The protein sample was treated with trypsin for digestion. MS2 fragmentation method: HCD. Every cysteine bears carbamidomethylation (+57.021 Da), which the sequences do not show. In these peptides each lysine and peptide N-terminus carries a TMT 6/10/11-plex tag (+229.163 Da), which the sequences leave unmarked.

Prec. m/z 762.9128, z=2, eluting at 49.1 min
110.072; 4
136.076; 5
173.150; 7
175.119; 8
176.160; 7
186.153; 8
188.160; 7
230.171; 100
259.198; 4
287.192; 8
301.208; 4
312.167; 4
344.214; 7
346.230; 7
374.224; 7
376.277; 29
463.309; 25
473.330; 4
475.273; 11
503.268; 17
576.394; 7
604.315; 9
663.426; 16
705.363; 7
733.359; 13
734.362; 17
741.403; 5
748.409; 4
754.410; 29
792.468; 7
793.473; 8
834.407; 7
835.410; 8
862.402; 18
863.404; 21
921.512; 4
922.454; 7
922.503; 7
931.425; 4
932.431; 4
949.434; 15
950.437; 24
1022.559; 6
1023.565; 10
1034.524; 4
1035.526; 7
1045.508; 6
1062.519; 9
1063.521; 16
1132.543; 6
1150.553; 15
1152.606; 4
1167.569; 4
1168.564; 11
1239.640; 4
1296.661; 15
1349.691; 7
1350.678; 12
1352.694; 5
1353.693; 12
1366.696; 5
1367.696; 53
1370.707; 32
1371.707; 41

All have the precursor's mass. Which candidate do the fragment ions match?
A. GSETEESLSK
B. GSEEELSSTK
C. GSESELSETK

Choose A, GSETEESLSK. b and y ions matched: 15 for A, 5 for B and 5 for C.

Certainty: 99%
Fragment matches: 376.277 -> y(1), 463.309 -> y(2), 576.394 -> y(3), 663.426 -> y(4), 792.468 -> y(5), 921.512 -> y(6), 1022.559 -> y(7), 287.192 -> b(1), 374.224 -> b(2), 503.268 -> b(3), 604.315 -> b(4), 733.359 -> b(5), 862.402 -> b(6), 949.434 -> b(7), 1062.519 -> b(8), 931.425 -> b(7)-H2O, 259.198 -> a(1), 346.230 -> a(2), 475.273 -> a(3), 705.363 -> a(5), 834.407 -> a(6), 1034.524 -> a(8), 230.171 -> intact tag, 932.431 -> b(7)-H2O iso1